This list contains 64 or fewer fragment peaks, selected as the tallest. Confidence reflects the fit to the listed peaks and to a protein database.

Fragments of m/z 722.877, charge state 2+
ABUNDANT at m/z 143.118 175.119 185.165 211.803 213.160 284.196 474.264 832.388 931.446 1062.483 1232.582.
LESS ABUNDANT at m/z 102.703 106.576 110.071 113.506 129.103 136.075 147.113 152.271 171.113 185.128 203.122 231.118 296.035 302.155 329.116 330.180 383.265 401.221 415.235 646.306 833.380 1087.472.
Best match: VIAVMVGEGDAVER
Reliability: 99%
Modified residues: none
Molecular formula: C61H105N17O21S
Share of listed intensity explained: 80%
Peak labels: 143.118 = int AV-CO; 171.113 = int AV; 175.119 = y1; 185.128 = int IA; 185.165 = a2; 203.122 = int VM-CO; 213.160 = b2; 231.118 = int VM; 284.196 = b3; 302.155 = int AVM; 383.265 = b4; 401.221 = int AVMV; 415.235 = int IAVM; 474.264 = y4; 646.306 = y6; 832.388 = y8; 931.446 = y9; 1062.483 = y10; 1232.582 = y12

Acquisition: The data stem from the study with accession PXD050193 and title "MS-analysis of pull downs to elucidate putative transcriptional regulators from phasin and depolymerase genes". The sample was taken from Cupriavidus necator H16. The enzyme used for digestion was trypsin. The peptides were measured on Q Exactive HF. Fragment m/z values are singly charged equivalents where a charge could be assigned, and as recorded otherwise.